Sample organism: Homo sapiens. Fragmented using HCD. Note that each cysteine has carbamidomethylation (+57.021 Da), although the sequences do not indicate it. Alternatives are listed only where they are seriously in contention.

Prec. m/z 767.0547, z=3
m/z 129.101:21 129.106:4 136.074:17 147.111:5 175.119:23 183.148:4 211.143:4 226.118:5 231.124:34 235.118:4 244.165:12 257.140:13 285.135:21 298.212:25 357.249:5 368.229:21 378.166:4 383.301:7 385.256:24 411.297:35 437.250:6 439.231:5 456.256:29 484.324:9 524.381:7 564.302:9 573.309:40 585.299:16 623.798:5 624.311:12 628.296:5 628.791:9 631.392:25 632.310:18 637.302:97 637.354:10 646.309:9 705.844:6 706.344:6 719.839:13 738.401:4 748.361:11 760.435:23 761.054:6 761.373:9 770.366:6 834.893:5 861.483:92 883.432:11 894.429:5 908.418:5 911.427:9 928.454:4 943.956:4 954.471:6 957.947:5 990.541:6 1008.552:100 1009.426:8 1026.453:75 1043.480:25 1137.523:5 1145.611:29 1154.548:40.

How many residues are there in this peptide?
It contains 18 residues.

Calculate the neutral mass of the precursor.
Subtract 1.00728 from the m/z and multiply the result by 3: 2298.142 Da.

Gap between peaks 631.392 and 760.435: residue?
The gap equals 129.043 and corresponds to glutamate (E), which has a residue mass of 129.043.

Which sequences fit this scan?
- RALDEYYDKHFTEFVPLR (prob. 99%)

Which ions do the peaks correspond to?
136.074	immonium Y
175.119	y1
183.148	internal PL-CO
211.143	internal PL
257.140	internal HF-CO
285.135	internal HF
368.229	y3-NH3
378.166	internal FTE
385.256	y3
439.231	b4-NH3
456.256	b4
484.324	y4
564.302	y9-H2O 2+
573.309	y9 2+
585.299	b5
631.392	y5
637.302	b10-H2O 2+
637.354	y10 2+
646.309	b10 2+
719.839	b11 2+
748.361	b6
760.435	y6
761.054	precursor-H2O 3+
761.373	precursor-NH3 3+
770.366	b12 2+
834.893	b13 2+
861.483	y7
883.432	a7
908.418	b14 2+
911.427	b7
957.947	b15 2+
990.541	y8-H2O
1008.552	y8
1009.426	b8-NH3
1026.453	b8
1137.523	b9-NH3
1145.611	y9
1154.548	b9

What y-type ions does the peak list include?
y1, y3, y4, y5, y6, y7, y8, y9 and y10.

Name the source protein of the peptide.
V-type proton ATPase catalytic subunit A (ATP6V1A, P38606), residues 459 to 476.